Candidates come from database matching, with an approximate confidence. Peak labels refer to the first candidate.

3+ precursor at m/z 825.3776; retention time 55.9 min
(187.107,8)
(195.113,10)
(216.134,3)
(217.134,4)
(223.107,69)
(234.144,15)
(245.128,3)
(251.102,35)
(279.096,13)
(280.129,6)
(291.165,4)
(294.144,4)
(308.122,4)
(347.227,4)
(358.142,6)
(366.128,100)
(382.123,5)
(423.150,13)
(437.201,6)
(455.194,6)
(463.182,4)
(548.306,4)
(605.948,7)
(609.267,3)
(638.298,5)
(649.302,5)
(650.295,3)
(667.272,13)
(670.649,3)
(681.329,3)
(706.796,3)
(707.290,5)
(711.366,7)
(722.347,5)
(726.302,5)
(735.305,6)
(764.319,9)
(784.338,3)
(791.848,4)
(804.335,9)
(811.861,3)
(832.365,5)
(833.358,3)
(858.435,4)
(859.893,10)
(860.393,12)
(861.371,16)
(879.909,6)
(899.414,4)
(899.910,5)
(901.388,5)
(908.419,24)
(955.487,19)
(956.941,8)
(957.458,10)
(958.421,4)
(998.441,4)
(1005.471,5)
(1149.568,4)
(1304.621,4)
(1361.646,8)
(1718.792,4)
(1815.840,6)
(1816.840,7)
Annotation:
  195.11 internal PP
  216.13 y2-H2O
  217.13 internal PF-CO
  223.11 a2
  234.14 y2
  245.13 internal PF
  251.10 b2
  279.10 internal YD
  347.23 y3
  358.14 internal PME
  366.13 b3
  455.19 internal PPME
  548.31 y5
  609.27 internal PFYSN
  649.30 internal PPPPME
  667.27 internal PPMEPD
  681.33 y11²⁺
  711.37 y6
  722.35 internal PFYSNI
  858.44 y7
  859.89 y14²⁺
  860.39 y14²⁺ M+1
  899.41 y15-H2O²⁺
  899.91 y15-NH3²⁺
  908.42 y15²⁺
  955.49 y8
  956.94 y16²⁺
  998.44 b17-H2O²⁺
  1005.47 y17²⁺
  1149.57 y9
  1361.65 y11
  1718.79 y14
  1815.84 y15
  1816.84 y15 M+1
Interpretation: SYDVPPPPMEPDH[+57.0215]PFYSNISK
Assignment confidence: moderate, 75%
Observed mass: 2473.111 Da

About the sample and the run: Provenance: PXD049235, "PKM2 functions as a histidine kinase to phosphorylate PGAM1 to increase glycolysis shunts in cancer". This sample is of Homo sapiens origin. The sample: strain: A549; material: cells; extract: PGAM1 immunoprecipitate, in-gel digest. The peptides come from proteins digested with trypsin. Instrument = Q Exactive HF; fragmentation = HCD.